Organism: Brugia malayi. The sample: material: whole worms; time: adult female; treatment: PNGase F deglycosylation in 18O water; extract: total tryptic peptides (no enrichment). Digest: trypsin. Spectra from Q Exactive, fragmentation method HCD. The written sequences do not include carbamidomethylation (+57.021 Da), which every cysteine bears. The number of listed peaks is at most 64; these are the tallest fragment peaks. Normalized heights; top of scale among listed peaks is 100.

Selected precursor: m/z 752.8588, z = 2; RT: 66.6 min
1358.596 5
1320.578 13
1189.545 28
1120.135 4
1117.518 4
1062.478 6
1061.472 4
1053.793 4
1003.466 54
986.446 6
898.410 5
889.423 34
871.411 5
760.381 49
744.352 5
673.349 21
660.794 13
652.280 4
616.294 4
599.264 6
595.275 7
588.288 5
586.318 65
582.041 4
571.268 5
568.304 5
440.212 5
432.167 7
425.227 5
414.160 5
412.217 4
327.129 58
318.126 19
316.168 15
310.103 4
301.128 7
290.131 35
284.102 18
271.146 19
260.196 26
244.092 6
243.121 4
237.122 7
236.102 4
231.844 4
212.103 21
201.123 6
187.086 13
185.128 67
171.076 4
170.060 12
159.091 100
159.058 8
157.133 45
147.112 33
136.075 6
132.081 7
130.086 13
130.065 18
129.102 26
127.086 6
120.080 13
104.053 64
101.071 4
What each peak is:
  147.112 y1+ +K
  260.196 y2+ +L
  586.318 y5+ +PND
  673.349 y6+ +S
  760.381 y7+ +S
  889.423 y8+ +E
  1003.466 y9+ +N
  1189.545 y10+ +W
  595.275 y10++
  1320.578 y11+ +M
  660.794 y11++
  185.128 b2+ +LA
  316.168 b3+ +M
  616.294 b5+ +WN
  1358.596 b12+
  129.102 y1-H2O+
  130.086 y1-NH3+
  568.304 y5-H2O+
  871.411 y8-H2O+
  986.446 y9-NH3+
  652.280 y11-NH3++
  599.264 b5-NH3+
  157.133 a2+
  212.103 int PN
  244.092 int NE
  290.131 int MW-CO
  301.128 int WN
  318.126 int MW
  327.129 int PND
  414.160 int SPND
  432.167 int MWN
  440.212 int PNDL
  104.053 immonium M
  159.091 immonium W
Best match: LAMWNESSPNDLK
Confidence in the match: very high
Elemental formula: C65H101N17O22S; Calculated monoisotopic mass: 1503.7028 Da; Intensity explained: 81%; Cleavages seen: 9 of 12; Protein match: TAR DNA-binding protein 43 N-terminal domain-containing protein (Bm9363, A0A4E9F1C6); Protein's organism: Brugia malayi; Measured neutral mass: 1503.703 Da; Residues the ladder does not order: L1-A2, P9-D11